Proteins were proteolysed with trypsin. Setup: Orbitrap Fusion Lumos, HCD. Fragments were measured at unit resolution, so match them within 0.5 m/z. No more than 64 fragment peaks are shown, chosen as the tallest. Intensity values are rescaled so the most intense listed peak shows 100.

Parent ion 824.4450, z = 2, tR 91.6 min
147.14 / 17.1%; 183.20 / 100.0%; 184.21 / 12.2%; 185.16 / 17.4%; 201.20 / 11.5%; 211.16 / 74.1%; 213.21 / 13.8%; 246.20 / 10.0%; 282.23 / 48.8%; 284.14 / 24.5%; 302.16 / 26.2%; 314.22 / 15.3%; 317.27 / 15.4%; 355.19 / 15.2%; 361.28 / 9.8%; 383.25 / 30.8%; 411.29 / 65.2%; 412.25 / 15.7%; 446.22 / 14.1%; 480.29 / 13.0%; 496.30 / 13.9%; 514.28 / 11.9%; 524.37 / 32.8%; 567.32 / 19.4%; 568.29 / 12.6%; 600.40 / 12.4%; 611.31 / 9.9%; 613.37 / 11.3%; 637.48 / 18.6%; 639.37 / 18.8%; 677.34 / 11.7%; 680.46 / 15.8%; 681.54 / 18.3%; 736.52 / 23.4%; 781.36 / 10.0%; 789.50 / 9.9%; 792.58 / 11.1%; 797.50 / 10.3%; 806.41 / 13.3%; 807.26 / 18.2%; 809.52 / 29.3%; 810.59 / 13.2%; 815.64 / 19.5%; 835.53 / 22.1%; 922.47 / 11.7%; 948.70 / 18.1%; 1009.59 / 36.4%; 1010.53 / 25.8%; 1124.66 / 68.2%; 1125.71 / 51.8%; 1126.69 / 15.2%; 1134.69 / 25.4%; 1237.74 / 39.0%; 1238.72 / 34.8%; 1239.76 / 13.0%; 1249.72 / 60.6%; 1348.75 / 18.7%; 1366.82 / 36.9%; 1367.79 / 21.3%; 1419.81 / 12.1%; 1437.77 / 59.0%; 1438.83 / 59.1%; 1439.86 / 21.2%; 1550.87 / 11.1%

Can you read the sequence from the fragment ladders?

From precursor m/z 824.4450 and charge 2+, the neutral mass comes to 1646.875 Da.

In the y series, reading runs from the C-terminus and begins at water plus a proton (19.018):
y1 147.14: +128.12 = K/Q
y3 317.27: +170.13 = possibly A + V, or G + L/I
y4 480.29: +163.02 = Y
y5 567.32: +87.03 = S
y6 680.46: +113.14 = L/I
y7 809.52: +129.06 = E
y8 922.47: +112.95 = L/I
y9 1009.59: +87.12 = S
y10 1124.66: +115.07 = D
y11 1237.74: +113.08 = L/I
y12 1366.82: +129.08 = E
y13 1437.77: +70.95 = A
y14 1550.87: +113.10 = L/I
How far from the last y ion to MH+? 97.01 = P

b ions: N-terminus first, starting mass one proton (1.007):
b2 211.16: +210.15 = possibly L/I + P
b3 282.23: +71.07 = A
b4 411.29: +129.06 = E
b5 524.37: +113.08 = L/I
b6 639.37: +115.00 = D

So far the sequence reads PLAELDSLELSY(170.13 Da)(K/Q), with masses in place of the unread parts. Mass does not tell L from I, so L stands for either.

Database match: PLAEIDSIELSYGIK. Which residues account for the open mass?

170.13 Da is GI, whose residues add up to 170.106.
Total: 1646.877 Da calculated, 1646.875 Da from the precursor.

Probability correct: 99%
Peak assignments: 147.14 (y1), 183.20 (a2), 211.16 (b2), 282.23 (b3), 317.27 (y3), 383.25 (a4), 411.29 (b4), 412.25 (b4 13C), 480.29 (y4), 496.30 (a5 or y9-H2O^2), 524.37 (b5), 567.32 (y5), 611.31 (a6), 639.37 (b6), 680.46 (y6), 809.52 (y7), 810.59 (y7 13C), 815.64 (prec-H2O^2), 922.47 (y8), 1009.59 (y9), 1010.53 (y9 13C), 1124.66 (y10), 1125.71 (y10 13C), 1237.74 (y11), 1238.72 (y11 13C), 1348.75 (y12-H2O), 1366.82 (y12), 1367.79 (y12 13C), 1419.81 (y13-H2O), 1437.77 (y13), 1438.83 (y13 13C), 1550.87 (y14)